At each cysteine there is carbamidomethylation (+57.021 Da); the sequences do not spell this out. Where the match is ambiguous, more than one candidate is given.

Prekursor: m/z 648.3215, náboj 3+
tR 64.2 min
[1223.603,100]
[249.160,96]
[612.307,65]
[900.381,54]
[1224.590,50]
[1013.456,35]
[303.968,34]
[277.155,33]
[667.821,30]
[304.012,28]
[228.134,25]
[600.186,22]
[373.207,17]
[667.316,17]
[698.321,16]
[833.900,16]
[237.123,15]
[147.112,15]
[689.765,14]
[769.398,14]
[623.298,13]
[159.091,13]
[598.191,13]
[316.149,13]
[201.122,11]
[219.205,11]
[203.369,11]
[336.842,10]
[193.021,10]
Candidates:
1. YLESVQPLLSDEEHQR, probability 0.90
PTMs: none
Calculated monoisotopic mass: 1941.9432 Da
Error: -0.3 ppm
Protein: Carnitine palmitoyltransferase 1Aa (Liver) isoform X1 (cpt1aa, A0AC58FZ10)
Position in protein: 188-203
Species: Danio rerio
Measured neutral mass: 1941.943 Da
Order not fixed by the main ion series: Y1-L2, S4-Q6, P7-L8, S10-D11, E12-R16
Matched peaks: 201.12 (int LS) | 228.13 (int VQ) | 249.16 (a2) | 277.16 (b2) | 316.15 (int ESV) | 612.31 (y10++) | 667.32 (y11-H2O++) | 667.82 (y11-NH3++) | 698.32 (y5) | 769.40 (y13++) | 833.90 (y14++) | 900.38 (y7) | 1013.46 (y8) | 1223.60 (y10)

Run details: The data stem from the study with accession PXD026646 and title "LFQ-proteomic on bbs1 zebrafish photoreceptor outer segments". Origin (species): Danio rerio. Proteins were proteolysed with trypsin. Fragmentation by HCD; spectra measured on Q Exactive HF.